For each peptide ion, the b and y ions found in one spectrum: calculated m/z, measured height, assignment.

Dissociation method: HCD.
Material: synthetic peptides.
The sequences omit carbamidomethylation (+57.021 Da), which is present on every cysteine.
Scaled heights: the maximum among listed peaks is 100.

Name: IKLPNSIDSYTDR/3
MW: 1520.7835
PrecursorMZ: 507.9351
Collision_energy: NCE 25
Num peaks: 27
175.119 4 y1
242.186 11 b2
277.632 3 y4²⁺
283.687 1 b5²⁺
290.146 3 y2
321.148 3 y5²⁺
327.203 6 b6²⁺
355.270 5 b3
378.662 3 y6²⁺
383.745 5 b7²⁺
391.194 24 y3
435.204 2 y7²⁺
441.258 6 b8²⁺
484.774 2 b9²⁺
554.257 19 y4
566.366 3 b5
584.267 10 y10²⁺
640.810 16 y11²⁺
641.289 34 y5
653.398 30 b6
704.857 9 y12²⁺
756.316 100 y6
766.482 5 b7
869.400 4 y7
881.509 4 b8
956.432 2 y8
968.541 2 b9

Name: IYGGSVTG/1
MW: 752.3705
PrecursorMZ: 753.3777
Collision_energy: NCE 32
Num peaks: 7
277.155 66 b2
334.176 52 b3
391.198 23 b4
420.209 17 y5
477.230 20 y6
478.230 100 b5
640.294 24 y7

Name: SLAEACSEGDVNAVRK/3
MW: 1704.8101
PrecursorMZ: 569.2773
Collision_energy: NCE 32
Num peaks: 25
147.113 6 y1
201.123 95 b2
272.160 21 b3
303.214 16 y2
343.719 3 y6²⁺
401.203 4 b4
402.282 10 y3
429.743 6 y8²⁺
472.240 3 b5
473.319 14 y4
494.265 5 y9²⁺
537.781 23 y10²⁺
587.362 32 y5
617.796 53 y11²⁺
653.314 78 y12²⁺
686.431 31 y6
717.836 35 y13²⁺
753.354 100 y14²⁺
801.458 11 y7
809.896 1 y15²⁺
858.479 57 y8
987.522 28 y9
1074.554 48 y10
1234.584 11 y11
1305.622 7 y12

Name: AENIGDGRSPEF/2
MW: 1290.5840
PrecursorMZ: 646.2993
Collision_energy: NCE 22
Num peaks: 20
166.086 4 y1
201.087 10 b2
315.130 37 b3
392.182 9 y3
428.214 21 b4
479.214 4 y4
485.235 4 b5
546.259 15 y10²⁺
563.760 17 b11²⁺
600.262 3 b6
610.781 2 y11²⁺
635.315 2 y5
692.336 13 y6
807.363 14 y7
813.385 5 b8
864.385 100 y8
900.417 9 b9
977.469 13 y9
1091.512 10 y10
1126.512 4 b11

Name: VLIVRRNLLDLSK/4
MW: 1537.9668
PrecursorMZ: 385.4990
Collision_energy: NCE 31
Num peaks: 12
147.113 22 y1
213.160 7 b2
234.145 16 y2
347.229 13 y3
405.251 2 y10³⁺
442.945 44 y11³⁺
462.256 5 y4
480.640 100 y12³⁺
482.824 1 b8²⁺
575.340 3 y5
596.880 10 b10²⁺
607.372 1 y10²⁺

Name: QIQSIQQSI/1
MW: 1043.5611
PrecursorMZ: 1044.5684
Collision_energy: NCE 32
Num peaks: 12
132.102 5 y1
219.134 21 y2
242.150 48 b2
347.193 10 y3
370.208 43 b3
457.241 100 b4
475.251 9 y4
570.325 11 b5
698.383 9 b6
803.426 3 y7
826.442 7 b7
916.510 3 y8

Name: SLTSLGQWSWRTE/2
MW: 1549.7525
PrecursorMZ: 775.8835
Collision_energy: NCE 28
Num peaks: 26
148.060 6 y1
201.123 37 b2
249.108 11 y2
302.171 21 b3
389.203 9 b4
405.209 30 y3
496.733 1 y7²⁺
502.287 8 b5
559.309 3 b6
581.786 5 y9²⁺
591.289 21 y4
625.302 4 y10²⁺
651.833 2 b11²⁺
675.826 12 y11²⁺
678.321 48 y5
687.367 5 b7
732.367 2 y12²⁺
864.400 48 y6
873.446 5 b8
960.479 2 b9
992.458 21 y7
1049.480 100 y8
1162.564 20 y9
1249.596 23 y10
1302.659 4 b11
1350.644 16 y11

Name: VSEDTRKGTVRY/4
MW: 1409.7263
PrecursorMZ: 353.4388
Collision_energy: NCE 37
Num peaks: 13
182.081 5 y1
187.108 2 b2
327.526 2 y8³⁺
338.182 10 y2
362.211 2 y6²⁺
437.251 15 y3
440.262 6 y7²⁺
490.785 100 y8²⁺
538.298 10 y4
548.299 42 y9²⁺
595.320 39 y5
612.820 16 y10²⁺
723.415 22 y6

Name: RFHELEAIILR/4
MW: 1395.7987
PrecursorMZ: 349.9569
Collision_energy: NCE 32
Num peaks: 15
175.119 67 y1
201.147 3 y3²⁺
221.121 13 b3²⁺
285.643 66 b4²⁺
288.203 91 y2
304.177 5 b2
342.185 45 b5²⁺
401.287 100 y3
406.706 71 b6²⁺
441.236 35 b3
442.225 35 b7²⁺
570.278 66 b4
683.362 17 b5
812.405 27 b6
883.442 21 b7

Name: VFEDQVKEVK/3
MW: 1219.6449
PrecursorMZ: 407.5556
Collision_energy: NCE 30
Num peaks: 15
147.113 100 y1
246.181 55 y2
247.144 11 b2
365.727 5 y6²⁺
375.224 37 y3
423.240 36 y7²⁺
487.761 57 y8²⁺
503.319 59 y4
561.295 92 y9²⁺
602.387 38 y5
619.272 11 b5
730.446 19 y6
845.473 81 y7
974.515 24 y8
975.478 18 b8

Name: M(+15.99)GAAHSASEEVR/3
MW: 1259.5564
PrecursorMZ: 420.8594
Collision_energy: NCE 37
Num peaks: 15
175.119 63 y1
205.064 6 b2
242.602 3 b5²⁺
274.187 100 y2
276.101 6 b3
347.138 15 b4
365.153 2 b8²⁺
403.230 38 y3
457.720 9 y8²⁺
532.273 24 y4
619.305 72 y5
690.342 39 y6
777.374 62 y7
914.433 4 y8
985.470 2 y9

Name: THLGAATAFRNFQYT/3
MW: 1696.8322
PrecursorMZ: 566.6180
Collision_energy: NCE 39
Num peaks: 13
120.066 26 y1
239.114 100 b2
283.129 12 y2
352.198 31 b3
409.219 5 b4
480.257 11 b5
513.778 2 b10²⁺
551.294 7 b6
570.799 5 b11²⁺
644.333 2 b12²⁺
652.341 3 b7
975.468 2 y7
1046.505 1 y8

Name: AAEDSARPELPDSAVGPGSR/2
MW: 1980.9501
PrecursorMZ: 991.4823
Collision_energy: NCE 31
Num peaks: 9
701.321 22 b7
730.384 78 y8
798.410 100 y16²⁺
855.924 22 y17²⁺
927.417 11 b9
942.464 22 y10
1055.548 11 y11
1252.580 56 b12
1281.643 44 y13